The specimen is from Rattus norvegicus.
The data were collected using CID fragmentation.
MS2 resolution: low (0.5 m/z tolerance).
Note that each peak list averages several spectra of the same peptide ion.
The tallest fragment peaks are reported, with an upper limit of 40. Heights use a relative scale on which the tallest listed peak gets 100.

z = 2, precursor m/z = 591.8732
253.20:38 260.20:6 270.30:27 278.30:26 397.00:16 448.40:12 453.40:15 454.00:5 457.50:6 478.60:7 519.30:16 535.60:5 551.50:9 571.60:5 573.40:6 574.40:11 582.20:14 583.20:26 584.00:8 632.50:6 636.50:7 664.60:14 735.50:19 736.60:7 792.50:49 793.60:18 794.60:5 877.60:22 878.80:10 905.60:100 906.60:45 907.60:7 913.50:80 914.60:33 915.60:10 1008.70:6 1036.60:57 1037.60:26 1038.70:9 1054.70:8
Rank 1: LRPALLAGIMK (99%)
Modified residues: none | Formula: C54H99N15O12S | Protein: Glutathione S-transferase kappa 1 (Gstk1, P24473)
Assignments: 278.30 y2 +MK, 448.40 y4 +GI, 519.30 y5 +A, 632.50 y6 +L, 913.50 y9 +PAL, 457.50 y9^2+, 535.60 y10^2+ +R, 270.30 b2 +LR, 551.50 b5 +PAL, 664.60 b6 +L, 735.50 b7 +A, 792.50 b8 +G, 397.00 b8^2+, 905.60 b9 +I, 453.40 b9^2+, 1036.60 b10 +M, 253.20 b2-17, 636.50 a6, 877.60 a9, 1008.70 a10, 583.20 prec-18^2+, 736.60 b7 iso1, 793.60 b8 iso1, 906.60 b9 iso1, 914.60 y9 iso1, 1037.60 b10 iso1